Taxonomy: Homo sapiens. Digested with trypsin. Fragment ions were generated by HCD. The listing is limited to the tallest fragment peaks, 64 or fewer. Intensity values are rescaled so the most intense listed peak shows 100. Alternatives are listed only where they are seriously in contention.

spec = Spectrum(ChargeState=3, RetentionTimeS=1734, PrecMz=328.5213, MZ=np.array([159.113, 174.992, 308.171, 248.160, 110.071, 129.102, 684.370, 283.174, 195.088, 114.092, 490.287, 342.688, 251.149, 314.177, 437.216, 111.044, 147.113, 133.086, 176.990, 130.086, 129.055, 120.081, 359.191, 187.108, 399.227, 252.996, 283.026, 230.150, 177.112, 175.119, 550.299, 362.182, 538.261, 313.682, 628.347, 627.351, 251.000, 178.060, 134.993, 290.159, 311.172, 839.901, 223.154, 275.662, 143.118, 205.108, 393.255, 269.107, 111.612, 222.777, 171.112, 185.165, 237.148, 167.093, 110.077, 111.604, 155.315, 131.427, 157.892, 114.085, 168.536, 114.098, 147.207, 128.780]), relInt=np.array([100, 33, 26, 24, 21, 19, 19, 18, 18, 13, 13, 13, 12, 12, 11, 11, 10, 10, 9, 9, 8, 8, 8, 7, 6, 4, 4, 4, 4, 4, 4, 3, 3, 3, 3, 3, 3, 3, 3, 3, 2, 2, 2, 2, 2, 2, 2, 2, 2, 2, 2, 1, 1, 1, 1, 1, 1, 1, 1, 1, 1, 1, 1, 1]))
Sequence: SVIGHLQ(+0.98)TK
Assignment confidence: 0.99
Could also be: none close
Explained intensity: 65%
Bond coverage: 6 of 8
Protein match: Isocitrate dehydrogenase [NAD] subunit beta, mitochondrial (IDH3B, O43837)
Location: 375-383
Organism: Homo sapiens
Measured neutral mass: 982.542 Da
Order not fixed by the main ion series: S1-V2, L6-Q7
Assigned peaks: 159.113 (a2), 308.171 (int(IGH)), 248.160 (y2), 110.071 (Imm-H), 129.102 (y1-18), 684.370 (y6), 195.088 (int(GH)), 490.287 (y4), 342.688 (y6(2+)), 251.149 (int(HL)), 314.177 (y5(2+)), 437.216 (int(GHLQ(+0.98))), 147.113 (y1), 130.086 (y1-17), 359.191 (y3-18), 187.108 (b2), 399.227 (y7(2+)), 230.150 (y2-18), 627.351 (y5), 223.154 (int(HL-28)), 143.118 (int(IG-28)), 171.112 (int(IG)), 167.093 (int(GH-28))